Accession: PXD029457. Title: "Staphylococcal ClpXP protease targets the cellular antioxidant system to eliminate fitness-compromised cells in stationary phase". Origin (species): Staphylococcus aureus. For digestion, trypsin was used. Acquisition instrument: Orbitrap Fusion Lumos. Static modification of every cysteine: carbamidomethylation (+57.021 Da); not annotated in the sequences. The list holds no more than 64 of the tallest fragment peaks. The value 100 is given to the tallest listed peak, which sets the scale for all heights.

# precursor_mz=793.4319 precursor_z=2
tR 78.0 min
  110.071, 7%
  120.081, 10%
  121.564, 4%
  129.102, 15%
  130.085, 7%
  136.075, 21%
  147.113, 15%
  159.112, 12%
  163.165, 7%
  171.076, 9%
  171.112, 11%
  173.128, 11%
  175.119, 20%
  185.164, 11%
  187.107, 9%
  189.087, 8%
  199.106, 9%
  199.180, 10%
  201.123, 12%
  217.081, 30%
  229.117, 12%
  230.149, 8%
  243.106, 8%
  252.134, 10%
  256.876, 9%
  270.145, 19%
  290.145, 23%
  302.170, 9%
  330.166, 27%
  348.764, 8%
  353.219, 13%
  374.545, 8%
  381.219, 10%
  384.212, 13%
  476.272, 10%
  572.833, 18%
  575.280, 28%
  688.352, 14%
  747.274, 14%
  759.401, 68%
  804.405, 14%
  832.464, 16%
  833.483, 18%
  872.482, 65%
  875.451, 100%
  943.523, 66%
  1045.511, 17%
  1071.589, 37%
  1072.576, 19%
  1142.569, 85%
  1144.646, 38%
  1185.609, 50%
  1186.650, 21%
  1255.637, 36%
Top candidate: VTSLNQAIALGIDDR
Est. probability: 99%
Not ruled out: none
Modifications: none
Elemental formula: C67H116N20O24
Theoretical neutral mass: 1584.8471 Da
Observed mass: 1584.849 Da
Order taken from the database: V1-T2, S3-L4, G11-D13
Peaks accounted for: 173.128 -> a2 | 175.119 -> y1 | 201.123 -> b2 | 270.145 -> b3-H2O | 290.145 -> y2 | 302.170 -> int. TSL | 575.280 -> y5 | 688.352 -> y6 | 759.401 -> y7 | 872.482 -> y8 | 943.523 -> y9 | 1071.589 -> y10 | 1185.609 -> y11